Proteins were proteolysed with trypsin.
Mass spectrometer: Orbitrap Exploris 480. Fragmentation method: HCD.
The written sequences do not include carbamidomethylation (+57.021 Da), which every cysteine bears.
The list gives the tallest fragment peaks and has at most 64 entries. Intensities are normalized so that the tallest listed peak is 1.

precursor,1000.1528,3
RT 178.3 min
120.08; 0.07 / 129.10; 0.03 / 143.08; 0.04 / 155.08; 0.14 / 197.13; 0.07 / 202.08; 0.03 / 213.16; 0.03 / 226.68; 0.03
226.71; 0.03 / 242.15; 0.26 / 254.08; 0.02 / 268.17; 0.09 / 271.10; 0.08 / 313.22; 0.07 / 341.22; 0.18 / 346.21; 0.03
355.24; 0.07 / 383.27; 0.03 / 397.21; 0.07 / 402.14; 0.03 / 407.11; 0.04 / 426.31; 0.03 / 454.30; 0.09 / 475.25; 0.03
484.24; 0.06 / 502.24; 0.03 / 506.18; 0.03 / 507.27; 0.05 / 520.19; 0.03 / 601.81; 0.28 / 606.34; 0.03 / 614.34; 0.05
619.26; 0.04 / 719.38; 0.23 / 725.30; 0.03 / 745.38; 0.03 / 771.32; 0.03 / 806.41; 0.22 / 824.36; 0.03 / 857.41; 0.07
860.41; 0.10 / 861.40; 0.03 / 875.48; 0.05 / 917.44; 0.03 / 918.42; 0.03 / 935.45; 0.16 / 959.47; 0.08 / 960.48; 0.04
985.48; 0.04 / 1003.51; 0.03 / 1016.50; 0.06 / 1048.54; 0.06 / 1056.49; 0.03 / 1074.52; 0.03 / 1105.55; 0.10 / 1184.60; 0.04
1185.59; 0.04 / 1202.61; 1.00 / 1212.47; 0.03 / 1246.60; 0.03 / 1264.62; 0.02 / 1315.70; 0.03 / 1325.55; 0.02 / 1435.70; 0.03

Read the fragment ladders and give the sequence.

With a charge of 3+, the precursor at m/z 1000.1528 amounts to 2997.437 Da as a neutral molecule.

Reading the y ions from the C-terminus, with water plus a proton (19.018) as the start:
y(n) 346.21: +327.19 = a gap of unknown composition
y(n) 475.25: +129.04 = E
y(n) 719.38: +244.13 = a gap that fits F + P, or L/I + M (order open)
y(n) 806.41: +87.03 = S
y(n) 935.45: +129.04 = E
y(n) 1048.54: +113.09 = L/I
y(n) 1105.55: +57.01 = G
y(n) 1202.61: +97.06 = P
y(n) 1315.70: +113.09 = L/I
Beyond the last y ion, up to the whole peptide (MH+): 1682.74 = a gap of unknown composition

For the b series, read from the N-terminus and start from a proton (1.007):
b2 143.08: +142.07 = possibly A + A
b3 242.15: +99.07 = V
b4 341.22: +99.07 = V
b5 454.30: +113.08 = L/I
b6 614.34: +160.04 = C(+57.02)
b7 745.38: +131.04 = M
b8 860.41: +115.03 = D
b9 959.47: +99.06 = V
b10 1016.50: +57.03 = G
b12 1264.62: +248.12 = a gap that fits F + T (order open)

b 1264.62 plus y 1315.70 differs from the neutral mass plus two protons by 419.13 = a gap of unknown composition

These steps get as far as [gap 142.07]VVLCMDVG[gap 248.12][gap 419.13]LPGLES[gap 244.13]E[gap 327.19], leaving the gaps open. L = Leu or Ile.

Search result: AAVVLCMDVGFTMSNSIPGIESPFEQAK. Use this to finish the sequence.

- AA: calculated 142.074, observed 142.07
- FT: calculated 248.116, observed 248.12
- MSNS: calculated 419.147, observed 419.13
- PF: calculated 244.121, observed 244.13
- QAK: calculated 327.191, observed 327.19
Its calculated mass is 2997.429 Da, and the precursor gives 2997.437.

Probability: 0.99
Marked peaks:
- 120.08: imm F
- 129.10: y1-H2O
- 143.08: b2
- 155.08: int. PG
- 202.08: int. SN
- 213.16: int. VL
- 242.15: b3
- 268.17: int. IPG
- 313.22: a4
- 341.22: b4
- 346.21: y3
- 383.27: int. AVVL
- 397.21: int. PGIE
- 407.11: int. CMD
- 426.31: a5
- 454.30: b5
- 475.25: y4
- 484.24: int. PGIES
- 520.19: int. LCMD
- 601.81: y11^2+
- 614.34: b6
- 719.38: y6
- 745.38: b7
- 806.41: y7
- 860.41: b8
- 917.44: y8-H2O
- 918.42: y8-NH3
- 935.45: y8
- 959.47: b9
- 1016.50: b10
- 1048.54: y9
- 1105.55: y10
- 1184.60: y11-H2O
- 1185.59: y11-NH3
- 1202.61: y11
- 1246.60: b12-H2O
- 1264.62: b12
- 1315.70: y12